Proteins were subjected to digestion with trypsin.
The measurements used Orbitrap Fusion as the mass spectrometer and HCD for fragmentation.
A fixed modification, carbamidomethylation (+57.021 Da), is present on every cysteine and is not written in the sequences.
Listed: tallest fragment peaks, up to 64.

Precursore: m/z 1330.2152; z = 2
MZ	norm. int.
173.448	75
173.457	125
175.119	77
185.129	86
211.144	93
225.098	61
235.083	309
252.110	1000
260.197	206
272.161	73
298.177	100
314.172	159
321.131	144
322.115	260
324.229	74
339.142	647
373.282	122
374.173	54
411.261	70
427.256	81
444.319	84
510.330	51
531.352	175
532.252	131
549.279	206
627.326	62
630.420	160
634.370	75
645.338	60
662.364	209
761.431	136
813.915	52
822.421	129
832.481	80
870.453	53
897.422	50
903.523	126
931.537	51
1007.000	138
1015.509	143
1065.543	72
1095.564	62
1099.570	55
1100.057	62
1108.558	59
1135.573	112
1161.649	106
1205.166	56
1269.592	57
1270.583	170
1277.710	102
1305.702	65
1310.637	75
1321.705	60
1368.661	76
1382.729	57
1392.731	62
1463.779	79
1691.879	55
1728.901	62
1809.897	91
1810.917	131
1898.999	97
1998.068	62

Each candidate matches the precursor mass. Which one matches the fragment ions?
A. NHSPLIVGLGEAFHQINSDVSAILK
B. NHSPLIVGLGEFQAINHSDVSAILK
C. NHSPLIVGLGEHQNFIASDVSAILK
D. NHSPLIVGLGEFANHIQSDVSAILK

Best fit: C

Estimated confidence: 99%
Fragment annotation:
internal IA: 185.129
internal PL: 211.144
internal HS: 225.098
b2-NH3: 235.083
b2: 252.110
y2: 260.197
internal IAS: 272.161
internal SPL: 298.177
b3-H2O: 321.131
b3-NH3: 322.115
internal PLI: 324.229
b3: 339.142
y3: 373.282
internal SPLI: 411.261
y4: 444.319
y5: 531.352
b5-NH3: 532.252
b5: 549.279
y6: 630.420
a6: 634.370
b6-NH3: 645.338
b6: 662.364
b7: 761.431
b15^2: 822.421
y8: 832.481
b16-NH3^2: 870.453
y9: 903.523
b9: 931.537
b19-NH3^2: 1007.000
b19^2: 1015.509
b21-NH3^2: 1100.057
b21^2: 1108.558
b22-NH3^2: 1135.573
y12: 1277.710
p-NH3^2: 1321.705
b13: 1382.729
y16: 1728.901
b17-NH3: 1810.917
y18: 1898.999
y19: 1998.068